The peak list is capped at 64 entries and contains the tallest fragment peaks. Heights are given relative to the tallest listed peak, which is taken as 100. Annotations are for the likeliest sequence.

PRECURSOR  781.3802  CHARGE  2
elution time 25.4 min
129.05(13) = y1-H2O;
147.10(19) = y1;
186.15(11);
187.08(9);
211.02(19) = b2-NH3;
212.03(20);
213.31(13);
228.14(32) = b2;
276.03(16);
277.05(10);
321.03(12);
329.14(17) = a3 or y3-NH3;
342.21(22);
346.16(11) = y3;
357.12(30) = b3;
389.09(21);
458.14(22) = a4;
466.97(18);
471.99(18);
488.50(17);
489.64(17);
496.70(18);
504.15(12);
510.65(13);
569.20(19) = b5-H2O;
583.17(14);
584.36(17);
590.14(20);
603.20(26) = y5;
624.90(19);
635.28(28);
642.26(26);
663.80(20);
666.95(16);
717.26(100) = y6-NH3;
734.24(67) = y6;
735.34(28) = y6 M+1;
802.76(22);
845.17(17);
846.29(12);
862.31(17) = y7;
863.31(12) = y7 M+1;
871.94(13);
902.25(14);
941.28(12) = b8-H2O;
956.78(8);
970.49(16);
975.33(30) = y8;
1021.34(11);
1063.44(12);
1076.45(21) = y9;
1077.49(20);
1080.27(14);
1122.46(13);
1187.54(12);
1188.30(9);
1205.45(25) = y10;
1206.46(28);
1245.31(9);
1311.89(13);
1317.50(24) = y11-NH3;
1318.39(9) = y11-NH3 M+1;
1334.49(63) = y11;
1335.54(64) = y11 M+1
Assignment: VQEETLQMEQQAK, secure
Modifications: none | Calculated mass: 1560.7454 Da | Precursor error: +0.3 ppm | Explained intensity: 51% | Bond coverage: 9 of 12 | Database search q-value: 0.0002 | Observed mass: 1560.746 Da | Order not fixed by the main ion series: V1-Q2, E9-Q10, Q11-A12

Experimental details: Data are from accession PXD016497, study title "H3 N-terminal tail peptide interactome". The sample is from Xenopus laevis. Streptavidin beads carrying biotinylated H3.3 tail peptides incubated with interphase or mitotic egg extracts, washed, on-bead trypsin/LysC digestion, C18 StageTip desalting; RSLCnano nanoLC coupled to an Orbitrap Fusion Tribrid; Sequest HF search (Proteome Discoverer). The digesting enzyme was trypsin. Fragmentation method: HCD. Expect fragment mass errors of up to 0.5 m/z.